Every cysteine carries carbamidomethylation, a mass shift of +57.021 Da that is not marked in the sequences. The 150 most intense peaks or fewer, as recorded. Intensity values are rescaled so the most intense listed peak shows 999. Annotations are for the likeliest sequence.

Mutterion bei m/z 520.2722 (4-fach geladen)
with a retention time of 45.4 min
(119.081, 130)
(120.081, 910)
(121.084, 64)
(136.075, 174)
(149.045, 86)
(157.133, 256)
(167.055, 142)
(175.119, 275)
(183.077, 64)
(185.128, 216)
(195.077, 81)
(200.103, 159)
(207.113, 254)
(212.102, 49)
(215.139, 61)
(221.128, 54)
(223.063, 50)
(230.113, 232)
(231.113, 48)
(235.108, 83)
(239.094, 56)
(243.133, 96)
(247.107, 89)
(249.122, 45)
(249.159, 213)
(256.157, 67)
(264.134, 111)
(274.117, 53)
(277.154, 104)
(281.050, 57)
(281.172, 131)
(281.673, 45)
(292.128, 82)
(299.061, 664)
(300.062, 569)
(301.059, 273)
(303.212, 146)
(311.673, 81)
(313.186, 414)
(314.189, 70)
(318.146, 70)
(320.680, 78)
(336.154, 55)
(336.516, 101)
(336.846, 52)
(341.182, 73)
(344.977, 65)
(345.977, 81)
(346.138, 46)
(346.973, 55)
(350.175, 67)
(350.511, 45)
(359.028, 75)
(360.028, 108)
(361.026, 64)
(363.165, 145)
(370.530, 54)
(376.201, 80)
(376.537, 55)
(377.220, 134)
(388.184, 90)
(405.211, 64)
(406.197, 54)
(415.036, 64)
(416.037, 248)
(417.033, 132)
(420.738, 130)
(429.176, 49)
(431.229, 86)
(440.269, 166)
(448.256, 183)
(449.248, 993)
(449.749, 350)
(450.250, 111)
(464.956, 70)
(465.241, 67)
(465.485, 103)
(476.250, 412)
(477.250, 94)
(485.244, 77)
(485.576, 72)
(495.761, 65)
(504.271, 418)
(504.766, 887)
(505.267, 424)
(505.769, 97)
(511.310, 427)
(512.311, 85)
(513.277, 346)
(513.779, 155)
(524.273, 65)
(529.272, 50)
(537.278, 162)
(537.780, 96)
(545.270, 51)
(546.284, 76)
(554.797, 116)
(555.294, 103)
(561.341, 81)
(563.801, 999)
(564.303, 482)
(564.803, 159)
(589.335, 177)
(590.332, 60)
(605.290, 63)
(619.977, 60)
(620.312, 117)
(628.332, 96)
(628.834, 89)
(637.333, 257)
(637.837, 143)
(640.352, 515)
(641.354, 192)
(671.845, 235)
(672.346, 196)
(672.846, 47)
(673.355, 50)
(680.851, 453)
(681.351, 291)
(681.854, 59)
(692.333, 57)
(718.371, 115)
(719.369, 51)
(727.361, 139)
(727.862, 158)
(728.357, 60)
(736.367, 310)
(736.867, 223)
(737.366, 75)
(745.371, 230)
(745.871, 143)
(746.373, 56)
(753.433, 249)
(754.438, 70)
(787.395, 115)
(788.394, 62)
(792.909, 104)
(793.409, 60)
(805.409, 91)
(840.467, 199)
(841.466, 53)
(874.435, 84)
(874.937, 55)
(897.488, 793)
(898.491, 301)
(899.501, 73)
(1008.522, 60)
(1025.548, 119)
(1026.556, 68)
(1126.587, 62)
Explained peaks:
| m/z | ion |
|---|---|
| 175.119 | y1 +R |
| 303.212 | y2 +K |
| 440.269 | y3 +H |
| 511.310 | y4 +A |
| 256.157 | y4^2 |
| 640.352 | y5 +E |
| 320.680 | y5^2 |
| 753.433 | y6 +I |
| 377.220 | y6^2 |
| 840.467 | y7 +S |
| 420.738 | y7^2 |
| 897.488 | y8 +G |
| 449.248 | y8^2 |
| 1025.548 | y9 +Q |
| 513.277 | y9^2 |
| 1126.587 | y10 +T |
| 563.801 | y10^2 |
| 376.201 | y10^3 |
| 637.333 | y11^2 +F |
| 680.851 | y12^2 +S |
| 745.371 | y13^2 +E |
| 185.128 | b2 +LA |
| 313.186 | b3 +Q |
| 476.250 | b4 +Y |
| 589.335 | b5 +I |
| 718.371 | b6 +E |
| 805.409 | b7 +S |
| 311.673 | y5-H2O^2 |
| 1008.522 | y9-NH3 |
| 504.271 | y9-H2O^2 |
| 504.766 | y9-NH3^2 |
| 554.797 | y10-H2O^2 |
| 628.332 | y11-H2O^2 |
| 671.845 | y12-H2O^2 |
| 736.367 | y13-H2O^2 |
| 792.909 | y14-H2O^2 |
| 874.435 | y15-H2O^2 |
| 787.395 | b7-H2O |
| 157.133 | a2 |
| 448.256 | a4 |
| 561.341 | a5 |
| 200.103 | int. AQ |
| 207.113 | int. SF-CO |
| 212.102 | int. TQ-H2O |
| 215.139 | int. IE-CO |
| 221.128 | int. FT-CO |
| 230.113 | int. TQ |
| 231.113 | int. FT-H2O |
| 235.108 | int. SF |
| 243.133 | int. IE |
| 249.122 | int. FT |
| 249.159 | int. YI-CO |
| 264.134 | int. QY-CO |
| 277.154 | int. YI |
| 292.128 | int. QY |
| 318.146 | int. SFT-H2O |
| 336.154 | int. SFT |
| 363.165 | int. AQY |
| 388.184 | int. YIE-H2O |
| 405.211 | int. QYI |
| 406.197 | int. YIE |
| 120.081 | imm F |
| 136.075 | imm Y |
| 121.084 | imm F+i |
| 314.189 | b3+i |
| 376.537 | y10^3+i |
| 449.749 | y8^2+i |
| 450.250 | y8^2+2i |
| 477.250 | b4+i |
| 505.267 | y9-NH3^2+i |
| 505.769 | y9-NH3^2+2i |
| 512.311 | y4+i |
| 513.779 | y9^2+i |
| 555.294 | y10-H2O^2+i |
| 564.303 | y10^2+i |
| 564.803 | y10^2+2i |
| 628.834 | y11-H2O^2+i |
| 637.837 | y11^2+i |
| 641.354 | y5+i |
| 672.346 | y12-H2O^2+i |
| 672.846 | y12-H2O^2+2i |
| 681.351 | y12^2+i |
| 681.854 | y12^2+2i |
| 719.369 | b6+i |
| 736.867 | y13-H2O^2+i |
| 737.366 | y13-H2O^2+2i |
| 745.871 | y13^2+i |
| 746.373 | y13^2+2i |
| 754.438 | y6+i |
| 788.394 | b7-H2O+i |
| 793.409 | y14-H2O^2+i |
| 841.466 | y7+i |
| 874.937 | y15-H2O^2+i |
| 898.491 | y8+i |
| 899.501 | y8+2i |
| 1026.556 | y9+i |
Potential peptides:
1. LAQYIESFTQGSIEAHKR (99%)
Modifications: none
Mass error: +0.2 ppm
Matched intensity: 77%
Source protein: Dipeptidyl peptidase 3 (DPP3, Q9NY33)
Taxon: Homo sapiens

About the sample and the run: The biological source of the sample is Homo sapiens. Fragmentation technique: HCD.